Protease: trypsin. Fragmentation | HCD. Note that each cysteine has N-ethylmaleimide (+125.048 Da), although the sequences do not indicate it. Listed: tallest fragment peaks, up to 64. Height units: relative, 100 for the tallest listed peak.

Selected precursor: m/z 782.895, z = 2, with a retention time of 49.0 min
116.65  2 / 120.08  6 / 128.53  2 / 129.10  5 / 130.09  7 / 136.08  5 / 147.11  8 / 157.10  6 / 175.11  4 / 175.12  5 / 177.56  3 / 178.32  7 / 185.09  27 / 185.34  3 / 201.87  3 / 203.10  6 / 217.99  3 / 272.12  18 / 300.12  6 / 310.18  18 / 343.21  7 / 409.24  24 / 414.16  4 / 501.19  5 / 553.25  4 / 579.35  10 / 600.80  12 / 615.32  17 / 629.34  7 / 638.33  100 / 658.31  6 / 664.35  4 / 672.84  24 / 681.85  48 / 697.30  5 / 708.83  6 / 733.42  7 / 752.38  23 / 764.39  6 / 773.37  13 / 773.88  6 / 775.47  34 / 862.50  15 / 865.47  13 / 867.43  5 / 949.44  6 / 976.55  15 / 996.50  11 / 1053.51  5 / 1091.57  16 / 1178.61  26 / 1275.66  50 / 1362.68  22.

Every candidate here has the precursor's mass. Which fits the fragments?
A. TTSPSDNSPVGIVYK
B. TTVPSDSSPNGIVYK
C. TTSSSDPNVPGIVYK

A = TTSPSDNSPVGIVYK. Matched b and y ions stand at 14 for A, 7 for B and 10 for C.

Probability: 99%
Annotation:
- 638.33: y12^2
- 1275.66: y12
- 681.85: y13^2
- 775.47: y7
- 185.09: b2-H2O
- 1178.61: y11
- 672.84: y13-H2O^2
- 409.24: y3
- 1362.68: y13
- 310.18: y2
- 272.12: b3-H2O
- 1091.57: y10
- 976.55: y9
- 862.50: y8
- 579.35: y5
- 147.11: y1
- 130.09: y1-NH3
- 203.10: b2
- 300.12: internal-PSD
- 157.10: internal-VG
- 773.88: p-H2O^2
- 136.08: imm(Y)
- 129.10: y1-H2O
- 501.19: internal-PSDNS
- 175.11: a2
- 414.16: internal-PSDN